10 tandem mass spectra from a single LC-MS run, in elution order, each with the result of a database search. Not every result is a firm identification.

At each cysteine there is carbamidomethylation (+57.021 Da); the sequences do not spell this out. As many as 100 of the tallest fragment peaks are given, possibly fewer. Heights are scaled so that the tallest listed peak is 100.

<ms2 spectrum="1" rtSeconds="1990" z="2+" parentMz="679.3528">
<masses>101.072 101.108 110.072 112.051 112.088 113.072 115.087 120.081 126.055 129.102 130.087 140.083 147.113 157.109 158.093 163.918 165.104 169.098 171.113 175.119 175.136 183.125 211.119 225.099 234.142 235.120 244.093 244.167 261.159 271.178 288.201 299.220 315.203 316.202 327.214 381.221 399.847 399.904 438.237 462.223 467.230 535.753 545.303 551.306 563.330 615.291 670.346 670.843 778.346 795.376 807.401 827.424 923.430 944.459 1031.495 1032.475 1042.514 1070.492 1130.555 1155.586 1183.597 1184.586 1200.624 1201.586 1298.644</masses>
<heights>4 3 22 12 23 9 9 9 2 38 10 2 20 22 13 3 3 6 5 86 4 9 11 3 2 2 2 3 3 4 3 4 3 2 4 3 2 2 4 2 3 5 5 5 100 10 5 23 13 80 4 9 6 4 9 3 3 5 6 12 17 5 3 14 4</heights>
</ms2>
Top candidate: RAVSHEDQFLR
Probability correct: 99%
Peaks accounted for: 101.072 [Q immonium], 110.072 [H immonium], 112.088 [R-NH3 immonium], 120.081 [F immonium], 157.109 [y1-H2O], 158.093 [y1-NH3], 171.113 [int AV], 175.119 [y1], 211.119 [b2-NH3], 225.099 [int SH], 244.093 [int DQ], 261.159 [int FL], 271.178 [y2-NH3], 288.201 [y2], 299.220 [a3], 327.214 [b3], 462.223 [b8++], 535.753 [b9++], 551.306 [b5], 563.330 [y4], 670.346 [parent-H2O++], 670.843 [parent-NH3++], 778.346 [b7-NH3], 795.376 [b7], 807.401 [y6], 923.430 [b8], 944.459 [y7], 1031.495 [y8], 1042.514 [a9], 1070.492 [b9], 1130.555 [y9], 1155.586 [a10], 1183.597 [b10], 1184.586 [y10-NH3], 1201.586 [y10]

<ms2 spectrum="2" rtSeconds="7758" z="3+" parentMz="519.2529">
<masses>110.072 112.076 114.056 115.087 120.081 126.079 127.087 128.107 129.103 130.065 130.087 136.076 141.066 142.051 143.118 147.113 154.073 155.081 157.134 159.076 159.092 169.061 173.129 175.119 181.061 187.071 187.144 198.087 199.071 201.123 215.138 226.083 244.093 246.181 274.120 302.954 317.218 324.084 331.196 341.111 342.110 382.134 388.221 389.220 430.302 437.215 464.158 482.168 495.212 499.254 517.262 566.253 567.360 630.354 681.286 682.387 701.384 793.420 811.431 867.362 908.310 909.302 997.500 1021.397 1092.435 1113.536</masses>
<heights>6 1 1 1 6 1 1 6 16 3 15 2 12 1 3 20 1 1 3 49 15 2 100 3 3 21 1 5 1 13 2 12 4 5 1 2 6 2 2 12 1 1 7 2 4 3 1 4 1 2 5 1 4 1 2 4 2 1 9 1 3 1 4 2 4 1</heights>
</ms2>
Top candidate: N(deam)LTNDWEDHLAVK
Probability correct: 60%
Next best: NLTN(deam)DWEDHLAVK (35%)
The doubt is over which residue is modified.
Peaks accounted for, taking the likeliest candidate: 110.072 [H immonium], 129.103 [y1-H2O], 130.087 [y1-NH3], 147.113 [y1], 159.092 [W immonium], 201.123 [a2], 246.181 [y2], 317.218 [y3], 382.134 [int EDH], 430.302 [y4], 437.215 [int DHLA], 499.254 [y8++], 567.360 [y5], 682.387 [y6], 793.420 [y7-H2O], 811.431 [y7], 997.500 [y8]

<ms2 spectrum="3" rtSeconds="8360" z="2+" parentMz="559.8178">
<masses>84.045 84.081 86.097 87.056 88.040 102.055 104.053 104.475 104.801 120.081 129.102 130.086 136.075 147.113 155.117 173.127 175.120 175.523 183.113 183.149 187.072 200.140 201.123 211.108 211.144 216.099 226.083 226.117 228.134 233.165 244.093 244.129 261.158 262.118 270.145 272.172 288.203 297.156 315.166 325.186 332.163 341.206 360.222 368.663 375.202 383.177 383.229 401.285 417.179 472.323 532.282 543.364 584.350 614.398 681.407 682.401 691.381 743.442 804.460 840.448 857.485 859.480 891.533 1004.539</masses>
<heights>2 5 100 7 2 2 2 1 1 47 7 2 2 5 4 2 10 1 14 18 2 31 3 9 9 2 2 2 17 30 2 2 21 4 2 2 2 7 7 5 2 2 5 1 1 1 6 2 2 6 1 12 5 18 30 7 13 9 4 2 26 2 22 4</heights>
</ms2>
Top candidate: LFNEAAAIIR with an M+1 precursor
Probability correct: 90%
Peaks accounted for: 84.045 [E-H2O immonium], 86.097 [L/I immonium], 87.056 [N immonium], 102.055 [E immonium], 120.081 [F immonium], 175.120 [y1], 216.099 [int NE-CO], 226.083 [int NE-H2O], 233.165 [a2], 244.093 [int NE], 261.158 [b2], 262.118 [int FN], 288.203 [y2], 375.202 [b3], 401.285 [y3], 472.323 [y4], 543.364 [y5], 614.398 [y6], 743.442 [y7], 840.448 [y8-NH3], 857.485 [y8], 1004.539 [y9]
Further peaks fit a co-eluting peptide: LNSLMSLVNK (2+, m/z 559.82): 147.113 [y1], 228.134 [b2], 315.166 [b3], 360.222 [y3], 691.381 [y6], 804.460 [y7]

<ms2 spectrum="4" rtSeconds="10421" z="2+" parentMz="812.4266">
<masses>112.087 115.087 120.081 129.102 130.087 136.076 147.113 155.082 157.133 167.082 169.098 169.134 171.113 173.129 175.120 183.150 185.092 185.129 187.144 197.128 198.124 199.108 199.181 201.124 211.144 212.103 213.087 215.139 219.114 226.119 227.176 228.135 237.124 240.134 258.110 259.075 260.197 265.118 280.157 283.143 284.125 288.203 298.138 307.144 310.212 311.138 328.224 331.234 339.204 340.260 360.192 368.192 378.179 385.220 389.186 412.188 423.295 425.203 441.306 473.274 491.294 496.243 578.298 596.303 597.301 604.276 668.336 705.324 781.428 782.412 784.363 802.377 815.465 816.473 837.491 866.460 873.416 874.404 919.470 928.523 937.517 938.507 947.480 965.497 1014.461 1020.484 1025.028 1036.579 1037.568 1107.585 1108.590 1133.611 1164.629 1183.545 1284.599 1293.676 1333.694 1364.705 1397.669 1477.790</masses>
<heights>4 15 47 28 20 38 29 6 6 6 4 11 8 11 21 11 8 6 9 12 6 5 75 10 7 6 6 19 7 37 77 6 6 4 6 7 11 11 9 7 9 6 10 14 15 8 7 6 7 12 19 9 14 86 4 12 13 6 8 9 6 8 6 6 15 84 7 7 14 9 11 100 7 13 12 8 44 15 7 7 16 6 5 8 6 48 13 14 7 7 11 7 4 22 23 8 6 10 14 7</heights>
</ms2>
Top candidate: IILTYFAPTPEACK
Probability correct: 99%
Peaks accounted for: 120.081 [F immonium], 129.102 [y1-H2O], 130.087 [y1-NH3], 136.076 [Y immonium], 147.113 [y1], 169.098 [int AP], 171.113 [int PT-CO], 187.144 [int LT-CO], 197.128 [int LT-H2O], 199.108 [int PT], 199.181 [a2], 215.139 [int LT], 219.114 [int FA], 227.176 [b2], 237.124 [int TY-CO], 265.118 [int TY], 283.143 [int YF-CO], 298.138 [int PEA], 307.144 [y2], 310.212 [int ILT-H2O], 311.138 [int YF], 328.224 [int ILT], 340.260 [b3], 378.179 [y3], 412.188 [int TYF], 423.295 [b4-H2O], 425.203 [int PTPE], 441.306 [b4], 496.243 [int PTPEA], 604.276 [y5], 705.324 [y6], 784.363 [y7-H2O], 802.377 [y7], 873.416 [y8], 1020.484 [y9], 1183.545 [y10], 1284.599 [y11], 1397.669 [y12]

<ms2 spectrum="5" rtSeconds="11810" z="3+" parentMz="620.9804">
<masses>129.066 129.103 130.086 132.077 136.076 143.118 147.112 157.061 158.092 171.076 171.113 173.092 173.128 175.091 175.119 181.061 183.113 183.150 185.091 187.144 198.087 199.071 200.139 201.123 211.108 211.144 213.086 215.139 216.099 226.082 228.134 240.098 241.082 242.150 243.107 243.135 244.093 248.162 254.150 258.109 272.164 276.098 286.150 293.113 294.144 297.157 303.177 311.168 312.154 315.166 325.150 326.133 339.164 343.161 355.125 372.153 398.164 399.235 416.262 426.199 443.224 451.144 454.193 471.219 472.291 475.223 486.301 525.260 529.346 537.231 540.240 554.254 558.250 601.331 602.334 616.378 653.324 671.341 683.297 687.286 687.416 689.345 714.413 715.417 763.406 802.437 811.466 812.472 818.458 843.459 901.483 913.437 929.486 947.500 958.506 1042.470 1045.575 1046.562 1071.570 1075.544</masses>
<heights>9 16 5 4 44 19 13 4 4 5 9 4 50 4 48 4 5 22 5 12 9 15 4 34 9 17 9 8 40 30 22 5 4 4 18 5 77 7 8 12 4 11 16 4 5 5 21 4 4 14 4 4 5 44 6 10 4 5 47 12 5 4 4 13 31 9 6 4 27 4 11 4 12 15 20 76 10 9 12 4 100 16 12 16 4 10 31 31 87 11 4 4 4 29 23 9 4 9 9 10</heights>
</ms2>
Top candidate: NEVQSLNQEMASLLQR with an M+1 precursor
Probability correct: 90%
Peaks accounted for: 158.092 [y1-NH3], 173.128 [int SL-CO], 175.119 [y1], 183.113 [int SL-H2O], 200.139 [int VQ-CO], 201.123 [int SL], 216.099 [a2], 226.082 [b2-H2O], 228.134 [int VQ], 240.098 [int QE-H2O], 242.150 [int LQ], 243.107 [int NQ], 244.093 [b2], 258.109 [int QE], 286.150 [y2-NH3], 303.177 [y2], 315.166 [a3], 325.150 [b3-H2O], 326.133 [b3-NH3], 343.161 [b3], 372.153 [int NQE], 399.235 [y3-NH3], 416.262 [y3], 443.224 [a4], 454.193 [b4-NH3], 471.219 [b4], 529.346 [y4], 540.240 [b5-H2O], 558.250 [b5], 616.378 [y5], 653.324 [b6-H2O], 671.341 [b6], 687.416 [y6], 818.458 [y7], 913.437 [b8], 929.486 [y8-H2O], 947.500 [y8], 1042.470 [b9]

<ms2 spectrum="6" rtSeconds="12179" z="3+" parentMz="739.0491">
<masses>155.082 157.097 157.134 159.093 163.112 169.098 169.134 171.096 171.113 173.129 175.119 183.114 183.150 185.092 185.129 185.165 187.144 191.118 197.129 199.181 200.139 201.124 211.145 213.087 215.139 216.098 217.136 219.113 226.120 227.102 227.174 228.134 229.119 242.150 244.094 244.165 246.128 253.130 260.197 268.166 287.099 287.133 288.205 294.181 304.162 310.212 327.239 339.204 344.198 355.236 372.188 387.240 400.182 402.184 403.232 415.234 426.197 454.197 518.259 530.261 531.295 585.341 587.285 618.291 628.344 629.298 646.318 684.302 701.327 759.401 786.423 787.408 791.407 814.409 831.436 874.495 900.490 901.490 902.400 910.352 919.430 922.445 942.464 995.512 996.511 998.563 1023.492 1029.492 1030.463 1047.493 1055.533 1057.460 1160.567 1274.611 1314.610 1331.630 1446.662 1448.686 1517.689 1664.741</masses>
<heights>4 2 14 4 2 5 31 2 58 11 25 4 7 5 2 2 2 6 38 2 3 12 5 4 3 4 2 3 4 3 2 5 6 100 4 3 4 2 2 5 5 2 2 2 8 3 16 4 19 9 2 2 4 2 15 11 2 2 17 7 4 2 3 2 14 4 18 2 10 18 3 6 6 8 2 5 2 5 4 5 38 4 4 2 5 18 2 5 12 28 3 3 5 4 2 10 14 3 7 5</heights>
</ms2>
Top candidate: AVAIPVFAN(deam)GNIQCLQDVER
Probability correct: 98%
Peaks accounted for: 157.134 [int AI-CO], 169.134 [int PV-CO], 171.113 [b2], 175.119 [y1], 183.150 [int IP-CO], 185.129 [int AI], 191.118 [int FA-CO], 197.129 [int PV], 200.139 [int NI-CO], 201.124 [int VE-CO], 211.145 [int IP], 216.098 [int QD-CO], 219.113 [int FA], 228.134 [int NI], 229.119 [int VE], 242.150 [b3], 244.094 [int QD], 287.099 [int N(deam)GN], 287.133 [y2-NH3], 304.162 [y2], 310.212 [int IPV], 327.239 [a4], 344.198 [int PVF], 355.236 [b4], 400.182 [int N(deam)GNI], 402.184 [int IQC], 403.232 [y3], 415.234 [int PVFA], 518.259 [y4], 530.261 [int PVFAN(deam)], 587.285 [int PVFAN(deam)G], 629.298 [y5-NH3], 646.318 [y5], 759.401 [y6], 902.400 [y7-NH3], 919.430 [y7], 922.445 [y16-NH3++], 1029.492 [y8-H2O], 1030.463 [y8-NH3], 1047.493 [y8], 1055.533 [b11], 1160.567 [y9], 1274.611 [y10], 1314.610 [y11-NH3], 1331.630 [y11], 1446.662 [y12], 1517.689 [y13], 1664.741 [y14]

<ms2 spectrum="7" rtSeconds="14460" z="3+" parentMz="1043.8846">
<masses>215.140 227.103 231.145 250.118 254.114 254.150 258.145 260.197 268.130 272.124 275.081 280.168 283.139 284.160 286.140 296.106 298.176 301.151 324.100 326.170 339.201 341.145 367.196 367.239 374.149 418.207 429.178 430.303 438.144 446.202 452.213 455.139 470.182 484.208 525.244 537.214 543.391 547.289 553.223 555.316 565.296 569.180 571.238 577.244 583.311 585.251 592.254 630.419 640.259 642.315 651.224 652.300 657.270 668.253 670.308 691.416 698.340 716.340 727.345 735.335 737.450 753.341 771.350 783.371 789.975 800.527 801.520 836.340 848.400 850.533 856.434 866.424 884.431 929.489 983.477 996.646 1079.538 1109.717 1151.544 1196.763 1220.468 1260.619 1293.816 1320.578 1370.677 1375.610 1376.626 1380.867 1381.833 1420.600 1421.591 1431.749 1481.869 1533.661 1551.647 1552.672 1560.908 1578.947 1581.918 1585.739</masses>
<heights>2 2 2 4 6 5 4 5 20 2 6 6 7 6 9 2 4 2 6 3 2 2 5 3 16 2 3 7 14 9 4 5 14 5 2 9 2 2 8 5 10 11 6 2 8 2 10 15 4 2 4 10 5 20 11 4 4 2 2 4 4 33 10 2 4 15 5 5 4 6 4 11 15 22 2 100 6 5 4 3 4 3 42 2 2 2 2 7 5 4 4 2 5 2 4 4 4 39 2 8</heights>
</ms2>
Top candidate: VNCYMPAN(deam)GETVTLPTSPSIPVGISLGLLK
Probability correct: 95%
Peaks accounted for: 215.140 [int TL], 254.114 [int SPS-H2O], 254.150 [int PVG], 258.145 [int GIS], 260.197 [y2], 268.130 [int PTS-H2O], 272.124 [int SPS], 275.081 [int NC], 280.168 [int PSI-H2O], 286.140 [int PTS], 296.106 [int CY-CO], 298.176 [int PSI], 324.100 [int CY], 341.145 [int PAN(deam)G], 374.149 [b3], 430.303 [y4], 438.144 [int NCY], 455.139 [int CYM], 537.214 [b4], 543.391 [y5], 571.238 [int PAN(deam)GET], 583.311 [int PTSPSI], 630.419 [y6], 640.259 [a5], 651.224 [b5-NH3], 668.253 [b5], 789.975 [y16++], 800.527 [y8], 836.340 [b7], 996.646 [y10], 1109.717 [y11], 1196.763 [y12], 1220.468 [b11-H2O], 1293.816 [y13], 1420.600 [b13-H2O], 1533.661 [b14-H2O], 1578.947 [y16]

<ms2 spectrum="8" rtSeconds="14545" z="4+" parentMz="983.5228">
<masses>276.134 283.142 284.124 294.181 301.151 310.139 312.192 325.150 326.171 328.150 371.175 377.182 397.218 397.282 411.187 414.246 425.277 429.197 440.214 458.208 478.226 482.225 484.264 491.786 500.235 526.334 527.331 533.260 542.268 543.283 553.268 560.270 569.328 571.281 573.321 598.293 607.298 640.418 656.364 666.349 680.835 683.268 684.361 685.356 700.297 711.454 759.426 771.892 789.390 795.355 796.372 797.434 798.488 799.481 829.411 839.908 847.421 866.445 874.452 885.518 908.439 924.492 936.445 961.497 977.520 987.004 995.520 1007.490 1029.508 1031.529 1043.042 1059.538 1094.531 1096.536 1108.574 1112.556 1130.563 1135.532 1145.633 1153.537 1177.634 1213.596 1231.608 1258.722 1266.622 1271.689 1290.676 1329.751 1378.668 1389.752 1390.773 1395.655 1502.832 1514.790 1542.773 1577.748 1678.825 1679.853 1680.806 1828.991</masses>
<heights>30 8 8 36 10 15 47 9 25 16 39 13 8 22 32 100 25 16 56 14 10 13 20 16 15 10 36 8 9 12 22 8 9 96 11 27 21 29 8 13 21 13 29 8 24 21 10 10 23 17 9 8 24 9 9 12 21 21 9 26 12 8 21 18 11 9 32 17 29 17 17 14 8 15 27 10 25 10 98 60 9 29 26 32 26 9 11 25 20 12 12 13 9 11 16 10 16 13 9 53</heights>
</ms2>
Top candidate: LPCLSPPTYTTFQATPTLIPTETAALYPSSALLPAAR
Probability correct: 99%
Peaks accounted for: 276.134 [int FQ], 283.142 [int QAT-H2O], 301.151 [int QAT], 310.139 [int PTE-H2O], 312.192 [y6-NH3++], 328.150 [int PTE], 371.175 [b3], 377.182 [int TFQ], 397.218 [y4-NH3], 414.246 [y4], 425.277 [int PTLI], 429.197 [int PTET], 458.208 [int PCLS], 484.264 [b4], 491.786 [y10++], 500.235 [int PTETA], 527.331 [y5], 560.270 [int PPTYT], 569.328 [int PSSALL], 571.281 [b5], 573.321 [y11++], 640.418 [y6], 656.364 [y13-H2O++], 711.454 [y7], 798.488 [y8], 866.445 [b8], 885.518 [y9], 1029.508 [b9], 1112.556 [b10-H2O], 1130.563 [b10], 1145.633 [y11], 1177.634 [y23++], 1213.596 [b11-H2O], 1231.608 [b11], 1258.722 [y12], 1329.751 [y13], 1378.668 [b12], 1577.748 [b14], 1678.825 [b15], 1828.991 [y18]

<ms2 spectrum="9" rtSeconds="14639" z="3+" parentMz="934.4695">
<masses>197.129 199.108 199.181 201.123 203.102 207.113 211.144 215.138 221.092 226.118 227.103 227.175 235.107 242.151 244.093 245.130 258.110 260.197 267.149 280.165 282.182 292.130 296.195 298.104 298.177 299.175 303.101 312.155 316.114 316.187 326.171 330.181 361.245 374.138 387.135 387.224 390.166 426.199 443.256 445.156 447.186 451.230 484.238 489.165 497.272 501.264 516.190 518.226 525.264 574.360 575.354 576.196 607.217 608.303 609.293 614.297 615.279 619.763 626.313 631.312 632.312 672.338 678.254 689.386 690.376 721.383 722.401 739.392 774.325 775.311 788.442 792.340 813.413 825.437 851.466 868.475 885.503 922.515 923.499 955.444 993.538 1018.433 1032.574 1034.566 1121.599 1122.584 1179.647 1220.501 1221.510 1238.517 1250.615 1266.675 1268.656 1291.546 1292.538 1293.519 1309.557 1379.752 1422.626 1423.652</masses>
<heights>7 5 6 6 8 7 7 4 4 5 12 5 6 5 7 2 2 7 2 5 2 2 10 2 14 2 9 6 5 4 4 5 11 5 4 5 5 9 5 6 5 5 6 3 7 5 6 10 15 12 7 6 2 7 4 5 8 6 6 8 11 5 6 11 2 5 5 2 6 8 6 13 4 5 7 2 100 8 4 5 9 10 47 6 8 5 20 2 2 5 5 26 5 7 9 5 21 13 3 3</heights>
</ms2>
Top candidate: TTIANMCPEYGAILSFFPVDNVTLK
Probability correct: 99%
Peaks accounted for: 197.129 [int PV], 199.108 [int PE-CO], 199.181 [int IL-CO], 201.123 [int LS], 203.102 [b2], 207.113 [int SF-CO], 215.138 [int TI], 221.092 [int YG], 227.103 [int PE], 227.175 [int IL], 235.107 [int SF], 242.151 [int GAI], 245.130 [int FP], 260.197 [y2], 292.130 [int YGA], 298.177 [b3-H2O], 312.155 [int PVD], 316.187 [b3], 361.245 [y3], 387.135 [int CPE], 387.224 [b4], 390.166 [int PEY], 426.199 [int PVDN], 443.256 [y8++], 447.186 [int PEYG], 484.238 [b5-NH3], 501.264 [b5], 518.226 [int PEYGA], 525.264 [int PVDNV], 574.360 [y5], 614.297 [b6-H2O], 615.279 [b6-NH3], 626.313 [int PVDNVT], 631.312 [int PEYGAI], 632.312 [b6], 689.386 [y6], 690.376 [y12++], 774.325 [b7-H2O], 775.311 [b7-NH3], 792.340 [b7], 868.475 [y8-NH3], 885.503 [y8], 1018.433 [b9], 1032.574 [y9], 1179.647 [y10], 1220.501 [b11-H2O], 1221.510 [b11-H2O M+1], 1238.517 [b11], 1266.675 [y11], 1291.546 [b12-H2O], 1292.538 [b12-NH3], 1309.557 [b12], 1379.752 [y12], 1422.626 [b13]

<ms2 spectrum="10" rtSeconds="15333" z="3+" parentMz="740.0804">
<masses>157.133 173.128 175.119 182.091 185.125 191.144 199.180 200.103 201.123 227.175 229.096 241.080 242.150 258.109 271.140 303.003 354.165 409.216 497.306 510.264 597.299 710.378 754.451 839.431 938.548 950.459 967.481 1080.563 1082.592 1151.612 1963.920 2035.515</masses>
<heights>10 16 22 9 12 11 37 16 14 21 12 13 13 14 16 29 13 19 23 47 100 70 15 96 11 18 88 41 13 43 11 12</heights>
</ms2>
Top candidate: LLGNVVASLAQALQELSTSFR with an M+1 precursor
Probability correct: 90%
Peaks accounted for: 173.128 [int SL-CO], 175.119 [y1], 199.180 [a2], 200.103 [int AQ], 201.123 [int SL], 227.175 [b2], 242.150 [int LQ], 258.109 [int QE], 271.140 [int GNV], 409.216 [y3], 497.306 [b5], 510.264 [y4], 597.299 [y5], 710.378 [y6], 754.451 [b8], 839.431 [y7], 950.459 [y8-NH3], 967.481 [y8], 1080.563 [y9], 1151.612 [y10]

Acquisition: The sample comes from Homo sapiens. Experimental condition: material: cell line; strain: OVCAR3. Proteins were digested with trypsin. The technique used to fragment the peptides was HCD.